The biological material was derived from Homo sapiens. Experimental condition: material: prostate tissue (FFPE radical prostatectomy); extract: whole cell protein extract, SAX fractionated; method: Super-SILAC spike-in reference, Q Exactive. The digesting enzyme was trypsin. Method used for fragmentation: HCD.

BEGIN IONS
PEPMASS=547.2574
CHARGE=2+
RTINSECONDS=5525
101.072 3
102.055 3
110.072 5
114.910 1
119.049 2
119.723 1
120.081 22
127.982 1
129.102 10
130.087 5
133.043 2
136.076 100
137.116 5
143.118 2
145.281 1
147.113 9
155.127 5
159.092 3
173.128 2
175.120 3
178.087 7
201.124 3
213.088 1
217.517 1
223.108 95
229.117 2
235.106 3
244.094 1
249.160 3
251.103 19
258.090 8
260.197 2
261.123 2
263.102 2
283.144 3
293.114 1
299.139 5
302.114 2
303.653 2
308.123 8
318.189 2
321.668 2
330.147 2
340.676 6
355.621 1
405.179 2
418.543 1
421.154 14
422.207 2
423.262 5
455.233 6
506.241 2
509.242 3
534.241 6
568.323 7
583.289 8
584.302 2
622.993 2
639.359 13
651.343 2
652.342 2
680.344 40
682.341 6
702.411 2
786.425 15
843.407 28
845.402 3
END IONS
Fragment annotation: 129.102 = y1-H2O, 130.087 = y1-NH3, 133.043 = imm. C(cam), 136.076 = imm. Y, 147.113 = y1, 223.108 = a2, 251.103 = b2, 258.090 = PC[Carbamidomethyl] internal, 260.197 = y2, 261.123 = YP internal, 340.676 = y5 2+, 421.154 = YPC[Carbamidomethyl] internal, 422.207 = y6 2+, 423.262 = y3, 534.241 = PC[Carbamidomethyl]YL internal, 583.289 = y4, 680.344 = y5, 843.407 = y6
Rank 1: SYYPC[Carbamidomethyl]YLK, 99%
Calculated mass: 1092.4950 Da
Bond coverage: 6 of 7
Organism: Homo sapiens
Residues the ladder does not order: S1-Y2